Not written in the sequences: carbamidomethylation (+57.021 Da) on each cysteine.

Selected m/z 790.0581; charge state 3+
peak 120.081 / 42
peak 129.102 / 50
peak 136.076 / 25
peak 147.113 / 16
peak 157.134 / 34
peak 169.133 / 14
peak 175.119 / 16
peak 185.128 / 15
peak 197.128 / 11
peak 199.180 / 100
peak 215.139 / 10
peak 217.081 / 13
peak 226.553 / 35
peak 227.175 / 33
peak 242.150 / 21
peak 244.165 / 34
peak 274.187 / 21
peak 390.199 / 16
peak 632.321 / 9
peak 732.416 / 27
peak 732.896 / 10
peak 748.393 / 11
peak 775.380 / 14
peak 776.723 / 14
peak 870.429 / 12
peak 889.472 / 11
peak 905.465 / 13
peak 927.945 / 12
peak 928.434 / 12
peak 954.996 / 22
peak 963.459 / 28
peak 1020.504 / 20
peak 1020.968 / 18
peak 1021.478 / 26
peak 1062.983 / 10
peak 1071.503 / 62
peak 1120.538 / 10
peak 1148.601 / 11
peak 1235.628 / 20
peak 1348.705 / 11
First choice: LLTDADEDFLSKMEKEINEK
Probability correct: 99%
Other contenders: none found
Modifications: none | Intensity explained: 62% | Cleavages seen: 14 of 19 | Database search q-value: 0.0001 | Residues the ladder does not order: E7-D8, E14-K15, E16-I17, N18-E19
Peak annotations: 147.113 -> y_1; 390.199 -> y_3; 632.321 -> y_5; 889.472 -> y_7; 1020.504 -> y_8; 1148.601 -> y_9; 1235.628 -> y_10; 1348.705 -> y_11; 748.393 -> y_12 2+; 870.429 -> y_14 2+; 927.945 -> y_15 2+; 963.459 -> y_16 2+; 1020.968 -> y_17 2+; 1071.503 -> y_18 2+; 227.175 -> b_2; 129.102 -> y_1-H2O; 1062.983 -> y_18-NH3 2+; 199.180 -> a_2; 197.128 -> int(LT-H2O); 215.139 -> int(LT); 217.081 -> int(TD); 120.081 -> imm F; 1021.478 -> y_17 2+ 13C

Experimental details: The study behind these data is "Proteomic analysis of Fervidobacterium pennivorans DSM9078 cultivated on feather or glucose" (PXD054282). The sample was prepared from Fervidobacterium pennivorans DSM 9078. Conditions of this sample: strain: DSM 9078; genome: CP003260. Proteins were proteolysed with trypsin. For these measurements the instrument was Orbitrap Exploris 480.